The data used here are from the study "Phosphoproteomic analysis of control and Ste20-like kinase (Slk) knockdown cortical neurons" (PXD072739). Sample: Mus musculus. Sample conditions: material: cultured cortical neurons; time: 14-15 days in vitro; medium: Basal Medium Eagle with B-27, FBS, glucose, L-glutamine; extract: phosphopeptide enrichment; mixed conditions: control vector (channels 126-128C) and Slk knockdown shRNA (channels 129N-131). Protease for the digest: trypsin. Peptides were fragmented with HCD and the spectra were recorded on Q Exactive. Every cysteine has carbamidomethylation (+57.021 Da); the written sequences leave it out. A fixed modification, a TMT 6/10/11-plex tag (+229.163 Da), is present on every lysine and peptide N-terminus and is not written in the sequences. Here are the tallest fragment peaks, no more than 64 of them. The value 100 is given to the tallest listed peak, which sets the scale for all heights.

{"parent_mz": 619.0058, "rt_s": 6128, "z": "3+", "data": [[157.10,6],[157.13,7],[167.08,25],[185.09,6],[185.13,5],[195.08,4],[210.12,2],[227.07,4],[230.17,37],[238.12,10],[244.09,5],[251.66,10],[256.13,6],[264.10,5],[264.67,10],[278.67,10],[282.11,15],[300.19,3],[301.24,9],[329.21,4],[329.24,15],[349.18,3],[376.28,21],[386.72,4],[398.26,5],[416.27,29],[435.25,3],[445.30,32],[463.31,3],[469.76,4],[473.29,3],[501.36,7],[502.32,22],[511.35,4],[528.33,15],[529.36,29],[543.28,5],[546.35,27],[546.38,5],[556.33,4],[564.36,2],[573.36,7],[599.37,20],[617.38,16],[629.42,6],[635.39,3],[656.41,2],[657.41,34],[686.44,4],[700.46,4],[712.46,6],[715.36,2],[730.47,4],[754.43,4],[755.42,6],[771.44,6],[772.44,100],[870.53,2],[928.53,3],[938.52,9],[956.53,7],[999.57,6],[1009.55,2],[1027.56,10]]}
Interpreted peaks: y1+ (376.28); y2+ (543.28); y4+ (715.36); b1+ (329.24); b2+ (416.27); b3+ (529.36); b4+ (657.41); b5+ (772.44); b7+ (956.53); b8+ (1027.56); y2-H3PO4+ (445.30); y3-H3PO4+ (546.35); y4-H3PO4+ (617.38); y4-H2O++ (349.18); y5-H3PO4+ (730.47); b2-H2O+ (398.26); b3-H2O+ (511.35); b5-H2O+ (754.43); b5-NH3+ (755.42); b7-H2O+ (938.52); b8-H2O+ (1009.55); a1+ (301.24); a3+ (501.36); a4+ (629.42); a7+ (928.53); a8+ (999.57); int PS-CO (157.10); int AL-CO (157.13); int PS-H2O (167.08); int PS (185.09); int AL (185.13); int PSA-H2O (238.12); int QD (244.09); int PSA (256.13); tag ion (230.17)
Sequence: VSLQDPSALATS(ph)K
Est. probability: 95%
Modifications: phosphorylation on S12
Formula: C72[13C]8H138N17[15N]2O28P
Bond coverage: 10 of 12
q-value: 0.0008
Source protein: Microtubule-associated protein 2 (Map2, P20357)
Position in protein: 350-362
Measured neutral mass: 1853.996 Da
Stretches of unproven order: P6-S7, A10-T11